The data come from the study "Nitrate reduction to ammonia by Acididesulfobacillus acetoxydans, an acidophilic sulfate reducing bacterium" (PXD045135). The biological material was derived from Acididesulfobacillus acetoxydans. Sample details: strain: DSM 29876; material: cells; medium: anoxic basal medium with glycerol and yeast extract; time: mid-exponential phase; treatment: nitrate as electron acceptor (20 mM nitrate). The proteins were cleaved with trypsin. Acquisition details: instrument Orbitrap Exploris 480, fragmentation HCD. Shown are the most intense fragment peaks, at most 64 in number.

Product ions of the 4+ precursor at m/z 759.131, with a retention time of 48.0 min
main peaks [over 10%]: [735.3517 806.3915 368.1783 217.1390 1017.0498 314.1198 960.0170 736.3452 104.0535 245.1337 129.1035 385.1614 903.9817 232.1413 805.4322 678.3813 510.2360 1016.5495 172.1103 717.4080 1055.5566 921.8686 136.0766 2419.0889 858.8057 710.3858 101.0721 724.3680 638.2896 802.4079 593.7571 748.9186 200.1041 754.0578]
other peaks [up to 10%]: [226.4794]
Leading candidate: QAMAYMLDEDTVKKLFETIAPQYDGR
Conf.: 90%
Modified residues: none
Molecular formula: C134H209N33O43S2
Calculated mass: 3032.4623 Da
Source protein: Large ribosomal subunit protein bL17 (rplQ, A0A8S0W6V1)
Organism: Acididesulfobacillus acetoxydans
Measured neutral mass: 3032.495 Da
Residues whose order the peaks leave open: Q1-A2, M3-D8, E9-I19, Y23-D24, G25-R26
Ion assignments: 101.0721 -> a1, 104.0535 -> imm. M, 136.0766 -> imm. Y, 172.1103 -> a2, 200.1041 -> b2, 217.1390 -> int ML-CO, 232.1413 -> y2, 245.1337 -> int ML, 314.1198 -> b3-NH3, 368.1783 -> y6++, 385.1614 -> b4-NH3, 510.2360 -> y4, 638.2896 -> y5, 735.3517 -> y6, 806.3915 -> y7, 1055.5566 -> y18++